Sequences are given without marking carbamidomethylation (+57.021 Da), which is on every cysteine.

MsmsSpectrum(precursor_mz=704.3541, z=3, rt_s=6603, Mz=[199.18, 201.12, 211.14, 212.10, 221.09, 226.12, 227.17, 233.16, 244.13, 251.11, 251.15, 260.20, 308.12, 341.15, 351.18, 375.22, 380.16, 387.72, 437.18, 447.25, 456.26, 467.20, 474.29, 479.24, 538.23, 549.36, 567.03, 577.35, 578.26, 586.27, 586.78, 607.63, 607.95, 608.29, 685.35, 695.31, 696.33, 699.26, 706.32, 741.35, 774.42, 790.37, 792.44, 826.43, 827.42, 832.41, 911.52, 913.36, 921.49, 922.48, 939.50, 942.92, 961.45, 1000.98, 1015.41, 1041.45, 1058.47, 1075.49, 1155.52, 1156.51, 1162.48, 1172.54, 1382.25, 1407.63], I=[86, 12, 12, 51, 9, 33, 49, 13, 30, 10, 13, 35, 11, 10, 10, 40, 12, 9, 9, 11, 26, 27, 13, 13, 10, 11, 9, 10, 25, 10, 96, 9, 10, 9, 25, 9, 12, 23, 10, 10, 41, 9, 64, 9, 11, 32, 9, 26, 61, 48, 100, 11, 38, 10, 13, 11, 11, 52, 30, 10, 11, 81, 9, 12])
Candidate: ILVNHQSFPNEENDVDKI
Posterior probability: 99%
Mods: none | Elemental formula: C92H143N25O32 | Calculated monoisotopic mass: 2110.0331 Da | Error: +3.5 ppm | Explained intensity: 73% | Taxon: Homo sapiens
Labelled peaks:
* 260.20 = y2
* 375.22 = y3
* 474.29 = y4
* 832.41 = y7
* 961.45 = y8
* 1075.49 = y9
* 1172.54 = y10
* 586.78 = y10²⁺
* 227.17 = b2
* 577.35 = b5
* 792.44 = b7
* 939.50 = b8
* 685.35 = y6-H2O
* 1058.47 = y9-NH3
* 1155.52 = y10-NH3
* 578.26 = y10-NH3²⁺
* 695.31 = y12-NH3²⁺
* 774.42 = b7-H2O
* 387.72 = b7-H2O²⁺
* 921.49 = b8-H2O
* 922.48 = b8-NH3
* 696.33 = b12-NH3²⁺
* 199.18 = a2
* 212.10 = PN internal
* 244.13 = DK internal
* 341.15 = PNE internal
* 351.18 = VNH internal
* 467.20 = NHQS internal
* 699.26 = PNEEND internal

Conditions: The sample originates from Homo sapiens. Sample conditions: material: peripheral blood mononuclear cell nuclear extract; treatment: none (nuclear proteome); extract: nuclear extract, FASP digest; method: label-free, SAX fractionation; fraction: SAX pH 5. The experiment used HCD for fragmentation.